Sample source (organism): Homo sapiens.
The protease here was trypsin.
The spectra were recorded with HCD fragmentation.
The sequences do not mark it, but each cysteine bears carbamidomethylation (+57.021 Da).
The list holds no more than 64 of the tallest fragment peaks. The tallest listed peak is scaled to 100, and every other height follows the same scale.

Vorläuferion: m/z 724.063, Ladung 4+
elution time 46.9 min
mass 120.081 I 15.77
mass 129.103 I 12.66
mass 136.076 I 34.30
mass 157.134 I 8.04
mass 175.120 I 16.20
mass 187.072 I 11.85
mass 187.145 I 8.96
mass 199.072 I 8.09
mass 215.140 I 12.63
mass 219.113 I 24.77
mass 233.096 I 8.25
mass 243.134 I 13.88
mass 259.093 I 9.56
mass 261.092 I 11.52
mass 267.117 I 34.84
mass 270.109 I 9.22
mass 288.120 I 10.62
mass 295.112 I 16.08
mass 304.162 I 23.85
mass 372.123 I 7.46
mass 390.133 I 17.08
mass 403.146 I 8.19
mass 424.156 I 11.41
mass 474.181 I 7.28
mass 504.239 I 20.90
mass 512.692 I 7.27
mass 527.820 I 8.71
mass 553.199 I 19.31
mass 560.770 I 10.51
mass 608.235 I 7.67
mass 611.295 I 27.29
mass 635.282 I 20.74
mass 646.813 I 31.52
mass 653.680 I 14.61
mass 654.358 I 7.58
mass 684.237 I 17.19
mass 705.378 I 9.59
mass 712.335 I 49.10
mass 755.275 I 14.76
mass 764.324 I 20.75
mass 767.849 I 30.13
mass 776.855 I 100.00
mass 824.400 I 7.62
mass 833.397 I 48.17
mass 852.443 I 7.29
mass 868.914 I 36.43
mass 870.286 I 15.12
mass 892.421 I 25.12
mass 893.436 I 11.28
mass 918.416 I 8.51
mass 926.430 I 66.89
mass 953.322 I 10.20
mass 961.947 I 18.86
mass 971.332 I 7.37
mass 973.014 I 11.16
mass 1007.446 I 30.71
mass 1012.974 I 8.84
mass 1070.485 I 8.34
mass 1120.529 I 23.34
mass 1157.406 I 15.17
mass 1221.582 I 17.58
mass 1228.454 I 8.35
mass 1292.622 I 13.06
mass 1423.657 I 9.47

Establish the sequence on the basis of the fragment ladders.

The neutral mass calculated from the precursor m/z 724.063 and charge 4+ is 2892.223 Da.

y-ion ladder, read starting at the C-terminus, from H2O plus a proton (19.018):
y1 175.120: +156.102 = R
y2 304.162: +129.042 = E
y4 504.239: +200.077 = possibly A + E
y5 635.282: +131.043 = M
y6 764.324: +129.042 = E
y7 892.421: +128.097 = K
y8 1007.446: +115.025 = D
y9 1120.529: +113.083 = L/I
y10 1221.582: +101.053 = T
y11 1292.622: +71.040 = A
y12 1423.657: +131.035 = M
Subtracting the last y ion from MH+: 1469.57 = residues not identified by this step

b series, N-terminal end first, starting from the mass of a proton (1.007):
b2 295.112: +294.105 = possibly F + M(+15.99), or M + Y
b3 424.156: +129.044 = E
b4 553.199: +129.043 = E
b5 684.237: +131.038 = M
b6 755.275: +71.038 = A
b(n) 1157.406: +402.131 = residues not identified by this step
b(n) 1228.454: +71.048 = A

Joining the ladders at b 1228.454 and y 1423.657: 242.13 = possibly E + L/I, or K + N

Partial sequence: {294.105}EEMA{402.131}A{242.13}MATLDKEM{200.077}ER. Any L could be I.

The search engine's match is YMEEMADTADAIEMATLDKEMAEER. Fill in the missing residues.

- YM: calculated 294.104, observed 294.105
- DTAD: calculated 402.139, observed 402.131
- IE: calculated 242.127, observed 242.13
- AE: calculated 200.080, observed 200.077
Peptide mass: 2892.217 Da (calculated).

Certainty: 99%
Marked peaks:
- imm. Y, 136.076
- y1, 175.120
- int(AD), 187.072
- int(TL-CO), 187.145
- int(TL), 215.140
- int(ME-CO), 233.096
- int(IE), 243.134
- int(EE), 259.093
- int(ME), 261.092
- a2, 267.117
- int(ADT-H2O), 270.109
- int(ADT), 288.120
- b2, 295.112
- y2, 304.162
- int(MEE-H2O), 372.123
- int(MEE), 390.133
- int(DTAD), 403.146
- b3, 424.156
- y4, 504.239
- b4, 553.199
- y9++, 560.770
- y10++, 611.295
- y5, 635.282
- y11++, 646.813
- b5, 684.237
- y12++, 712.335
- b6, 755.275
- y6, 764.324
- y13-H2O++, 767.849
- y13++, 776.855
- y14-H2O++, 824.400
- y14++, 833.397
- y15++, 868.914
- y7, 892.421
- y16++, 926.430
- y17++, 961.947
- y8, 1007.446
- y9, 1120.529
- b10, 1157.406
- y10, 1221.582
- b11, 1228.454
- y11, 1292.622
- y12, 1423.657